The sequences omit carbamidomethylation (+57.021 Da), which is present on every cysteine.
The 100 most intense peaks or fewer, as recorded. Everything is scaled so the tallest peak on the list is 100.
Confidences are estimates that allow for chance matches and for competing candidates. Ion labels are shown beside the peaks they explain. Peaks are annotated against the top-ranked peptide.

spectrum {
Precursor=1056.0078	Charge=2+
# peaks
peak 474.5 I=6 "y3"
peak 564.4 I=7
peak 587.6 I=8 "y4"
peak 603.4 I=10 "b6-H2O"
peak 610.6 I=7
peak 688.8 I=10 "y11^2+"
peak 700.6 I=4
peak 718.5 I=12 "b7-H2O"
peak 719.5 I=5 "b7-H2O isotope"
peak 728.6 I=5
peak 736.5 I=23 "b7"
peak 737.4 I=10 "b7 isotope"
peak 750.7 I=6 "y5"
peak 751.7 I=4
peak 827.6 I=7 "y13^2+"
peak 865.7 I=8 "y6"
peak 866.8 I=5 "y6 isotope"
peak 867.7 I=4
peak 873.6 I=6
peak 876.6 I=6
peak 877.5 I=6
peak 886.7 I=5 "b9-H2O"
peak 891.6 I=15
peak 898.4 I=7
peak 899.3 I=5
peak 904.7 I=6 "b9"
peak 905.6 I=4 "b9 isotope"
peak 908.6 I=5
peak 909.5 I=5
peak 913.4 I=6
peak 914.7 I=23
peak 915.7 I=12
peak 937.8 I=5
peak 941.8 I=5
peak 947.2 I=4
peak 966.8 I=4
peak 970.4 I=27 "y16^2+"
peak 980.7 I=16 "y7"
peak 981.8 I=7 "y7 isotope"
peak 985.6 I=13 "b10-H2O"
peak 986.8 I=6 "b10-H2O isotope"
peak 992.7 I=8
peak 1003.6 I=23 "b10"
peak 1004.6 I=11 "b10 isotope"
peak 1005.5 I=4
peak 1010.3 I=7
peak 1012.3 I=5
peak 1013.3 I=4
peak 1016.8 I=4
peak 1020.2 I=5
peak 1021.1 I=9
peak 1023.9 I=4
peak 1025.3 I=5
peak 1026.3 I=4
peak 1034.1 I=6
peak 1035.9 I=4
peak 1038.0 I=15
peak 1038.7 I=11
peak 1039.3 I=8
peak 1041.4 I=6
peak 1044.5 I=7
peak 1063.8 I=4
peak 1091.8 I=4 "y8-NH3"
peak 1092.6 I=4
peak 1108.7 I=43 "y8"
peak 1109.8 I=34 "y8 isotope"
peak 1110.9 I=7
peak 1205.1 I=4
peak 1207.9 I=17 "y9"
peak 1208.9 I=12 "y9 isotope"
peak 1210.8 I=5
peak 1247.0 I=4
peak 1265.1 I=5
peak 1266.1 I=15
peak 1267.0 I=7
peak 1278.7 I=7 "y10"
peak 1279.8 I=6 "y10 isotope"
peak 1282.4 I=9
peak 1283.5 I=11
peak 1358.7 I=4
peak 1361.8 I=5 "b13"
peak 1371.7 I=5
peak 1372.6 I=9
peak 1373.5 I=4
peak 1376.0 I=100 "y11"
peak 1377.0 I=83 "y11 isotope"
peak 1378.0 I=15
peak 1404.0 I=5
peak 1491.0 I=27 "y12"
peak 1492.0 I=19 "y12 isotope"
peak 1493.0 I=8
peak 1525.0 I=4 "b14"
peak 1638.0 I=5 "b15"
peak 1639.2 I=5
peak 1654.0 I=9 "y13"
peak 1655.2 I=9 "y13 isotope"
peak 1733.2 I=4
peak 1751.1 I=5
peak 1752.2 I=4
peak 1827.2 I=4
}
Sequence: ATIGDYDPAVQDDYLLWR, very strong, 99%
Mods: none; Error: +0.1 ppm; Cleavages seen: 12 of 17; Measured neutral mass: 2110.001 Da

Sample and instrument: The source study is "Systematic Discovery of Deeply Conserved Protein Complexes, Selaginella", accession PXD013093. The analysed material came from Selaginella moellendorffii. Digestion was done with trypsin. Acquisition was done on Orbitrap Fusion Lumos. Low-resolution MS/MS; allow 0.5 m/z on fragment masses.